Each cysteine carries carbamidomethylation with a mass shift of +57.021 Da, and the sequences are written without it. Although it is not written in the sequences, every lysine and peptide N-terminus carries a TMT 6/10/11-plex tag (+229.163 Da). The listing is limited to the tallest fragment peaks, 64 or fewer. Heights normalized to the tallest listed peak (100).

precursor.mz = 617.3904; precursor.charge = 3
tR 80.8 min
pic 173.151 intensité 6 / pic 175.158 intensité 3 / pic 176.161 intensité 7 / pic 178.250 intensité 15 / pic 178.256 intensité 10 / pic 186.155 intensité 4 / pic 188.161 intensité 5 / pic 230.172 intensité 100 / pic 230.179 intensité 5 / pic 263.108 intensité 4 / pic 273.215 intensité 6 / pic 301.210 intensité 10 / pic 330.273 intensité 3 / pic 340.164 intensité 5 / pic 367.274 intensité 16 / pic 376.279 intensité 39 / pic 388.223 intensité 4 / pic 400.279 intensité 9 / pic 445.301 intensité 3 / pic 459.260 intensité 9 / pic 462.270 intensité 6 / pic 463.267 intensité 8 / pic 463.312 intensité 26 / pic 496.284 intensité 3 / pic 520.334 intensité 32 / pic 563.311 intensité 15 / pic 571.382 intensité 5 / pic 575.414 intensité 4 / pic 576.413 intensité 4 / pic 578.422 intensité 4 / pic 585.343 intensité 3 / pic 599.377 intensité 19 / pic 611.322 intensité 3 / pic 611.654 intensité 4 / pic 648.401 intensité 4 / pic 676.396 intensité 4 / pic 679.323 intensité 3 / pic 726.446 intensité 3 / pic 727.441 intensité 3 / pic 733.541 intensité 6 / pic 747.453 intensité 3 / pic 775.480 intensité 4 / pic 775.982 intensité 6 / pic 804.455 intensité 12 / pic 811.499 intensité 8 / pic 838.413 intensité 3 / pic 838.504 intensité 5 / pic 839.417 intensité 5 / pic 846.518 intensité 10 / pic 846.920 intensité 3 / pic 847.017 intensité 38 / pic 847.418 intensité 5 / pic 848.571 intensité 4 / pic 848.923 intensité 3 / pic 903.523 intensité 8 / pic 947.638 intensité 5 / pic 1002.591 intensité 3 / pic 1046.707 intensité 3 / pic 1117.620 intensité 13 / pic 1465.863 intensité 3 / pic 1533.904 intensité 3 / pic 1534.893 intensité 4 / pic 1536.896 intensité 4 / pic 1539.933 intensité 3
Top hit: AVM(diox)LQVVDKK [probable, 90%]
Mods: dioxidation on M3; Precursor mass error: +9.6 ppm; Explained intensity: 46%; Bonds covered: 9 of 9; Organism: Desulfitobacterium hafniense; Observed mass: 1849.149 Da; Residues whose order the peaks leave open: none
Peak assignments:
| m/z | ion |
|---|---|
| 376.28 | y1 |
| 733.54 | y2 |
| 367.27 | y2^2 |
| 848.57 | y3 |
| 947.64 | y4 |
| 1046.71 | y5 |
| 775.48 | y9^2 |
| 301.21 | b1 |
| 400.28 | b2 |
| 563.31 | b3 |
| 676.40 | b4 |
| 804.46 | b5 |
| 903.52 | b6 |
| 1002.59 | b7 |
| 1117.62 | b8 |
| 273.22 | a1 |
| 648.40 | a4 |
| 230.17 | intact tag |
| 775.98 | y9^2 13C |

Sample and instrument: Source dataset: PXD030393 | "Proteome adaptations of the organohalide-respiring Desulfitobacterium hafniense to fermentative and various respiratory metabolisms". Origin (species): Desulfitobacterium hafniense DCB-2. Sample details: strain: DCB-2; material: cells; extract: OFF-Gel peptide fraction; fraction: 11. The proteins had been digested by trypsin. Instrument = Orbitrap Fusion Lumos; fragmentation = HCD.